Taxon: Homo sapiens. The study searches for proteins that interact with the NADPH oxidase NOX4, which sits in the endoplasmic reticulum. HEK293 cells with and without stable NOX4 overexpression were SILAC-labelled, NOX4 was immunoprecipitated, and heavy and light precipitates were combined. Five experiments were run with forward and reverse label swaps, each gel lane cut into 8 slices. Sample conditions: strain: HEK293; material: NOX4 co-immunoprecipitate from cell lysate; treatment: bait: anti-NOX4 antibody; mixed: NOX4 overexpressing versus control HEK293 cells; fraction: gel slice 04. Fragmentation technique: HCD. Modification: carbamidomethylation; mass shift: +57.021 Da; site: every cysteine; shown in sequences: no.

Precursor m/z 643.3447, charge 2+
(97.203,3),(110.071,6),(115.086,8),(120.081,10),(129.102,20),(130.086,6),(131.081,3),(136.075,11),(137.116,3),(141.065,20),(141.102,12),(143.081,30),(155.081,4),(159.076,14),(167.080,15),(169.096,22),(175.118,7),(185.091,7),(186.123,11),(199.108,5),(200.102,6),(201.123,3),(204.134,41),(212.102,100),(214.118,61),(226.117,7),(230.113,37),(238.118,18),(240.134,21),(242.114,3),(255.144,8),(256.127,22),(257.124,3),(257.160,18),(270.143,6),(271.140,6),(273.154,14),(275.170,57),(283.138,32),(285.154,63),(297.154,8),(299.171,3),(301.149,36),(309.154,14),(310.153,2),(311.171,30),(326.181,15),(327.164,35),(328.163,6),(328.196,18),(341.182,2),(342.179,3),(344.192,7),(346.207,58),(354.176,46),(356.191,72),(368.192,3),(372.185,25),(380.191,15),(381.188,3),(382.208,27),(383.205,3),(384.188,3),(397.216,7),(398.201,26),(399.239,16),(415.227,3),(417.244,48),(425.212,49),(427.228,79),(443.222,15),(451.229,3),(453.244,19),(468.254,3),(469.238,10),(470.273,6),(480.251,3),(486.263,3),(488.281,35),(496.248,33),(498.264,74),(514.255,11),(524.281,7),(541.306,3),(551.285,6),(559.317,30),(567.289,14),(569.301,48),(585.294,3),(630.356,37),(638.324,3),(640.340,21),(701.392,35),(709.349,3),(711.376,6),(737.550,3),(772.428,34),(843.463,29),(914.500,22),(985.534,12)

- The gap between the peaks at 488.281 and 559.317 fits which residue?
  Gap of 71.036 observed, consistent with residue mass 71.037 for alanine (A).

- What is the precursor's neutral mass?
  1284.675 Da, where the mass equals 2 times (m/z − 1.00728).

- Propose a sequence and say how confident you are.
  {"ASAAAAAAAAAALQ(deam)R": "99%"}

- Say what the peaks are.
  [(131.08, "a2+"), (141.07, "b2-H2O+"), (159.08, "b2+"), (175.12, "y1+"), (212.10, "b3-H2O+"), (214.12, "int. AAA"), (230.11, "b3+"), (273.15, "a4+"), (283.14, "b4-H2O+"), (285.15, "int. AAAA"), (301.15, "b4+"), (344.19, "a5+"), (354.18, "b5-H2O+"), (372.19, "b5+"), (415.23, "a6+"), (417.24, "y3+"), (425.21, "b6-H2O+"), (443.22, "b6+"), (486.26, "a7+"), (488.28, "y4+"), (496.25, "b7-H2O+"), (514.26, "b7+"), (559.32, "y5+"), (567.29, "b8-H2O+"), (585.29, "b8+"), (630.36, "y6+"), (638.32, "b9-H2O+"), (701.39, "y7+"), (772.43, "y8+"), (843.46, "y9+"), (914.50, "y10+"), (985.53, "y11+")]

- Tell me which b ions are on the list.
  b2, b3, b4, b5, b6, b7 and b8.

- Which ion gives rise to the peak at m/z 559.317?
  Identity of m/z 559.317: y5+ - the last 5 residues (AALQR), charge 1+.